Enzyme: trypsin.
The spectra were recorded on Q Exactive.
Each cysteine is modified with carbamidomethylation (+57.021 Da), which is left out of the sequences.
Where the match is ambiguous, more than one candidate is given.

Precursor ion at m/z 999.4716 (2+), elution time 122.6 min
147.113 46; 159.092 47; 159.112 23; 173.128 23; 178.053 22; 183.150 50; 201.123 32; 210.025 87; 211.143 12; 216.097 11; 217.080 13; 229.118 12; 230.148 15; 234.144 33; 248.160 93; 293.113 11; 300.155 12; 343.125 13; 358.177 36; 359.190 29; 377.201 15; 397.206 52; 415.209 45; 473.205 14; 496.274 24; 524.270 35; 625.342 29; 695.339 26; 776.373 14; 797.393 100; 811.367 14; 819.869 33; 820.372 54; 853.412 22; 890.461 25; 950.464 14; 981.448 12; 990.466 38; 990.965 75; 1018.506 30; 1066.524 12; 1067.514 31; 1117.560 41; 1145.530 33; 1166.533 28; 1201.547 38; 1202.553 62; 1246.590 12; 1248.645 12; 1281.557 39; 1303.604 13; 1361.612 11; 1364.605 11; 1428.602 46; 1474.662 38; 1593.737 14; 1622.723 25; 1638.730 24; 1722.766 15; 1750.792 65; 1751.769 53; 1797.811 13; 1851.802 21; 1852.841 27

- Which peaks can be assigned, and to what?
  y1 = 147.113, y2 = 248.160, y3 = 377.201, y4 = 524.270, y6 = 695.339, y8 = 853.412, y11 = 1201.547, b3 = 415.209, b5 = 625.342, b7 = 797.393, b10 = 1145.530, b11 = 1202.553, b12 = 1303.604, b14 = 1474.662, b15++ = 811.367, b16 = 1750.792, b17 = 1851.802, y2-H2O = 230.148, y3-H2O = 359.190, b9-NH3 = 981.448, precursor-H2O++ = 990.466, precursor-NH3++ = 990.965, int PI-CO = 183.150, int PI = 211.143, int GTG = 216.097

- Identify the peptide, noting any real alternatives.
  (pyro)-QFRPIGDSNFGTGNFETK - 0.99

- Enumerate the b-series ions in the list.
  b3, b5, b7, b10, b11, b12, b14, b15, b16 and b17.

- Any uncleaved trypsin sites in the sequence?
  Count: 0.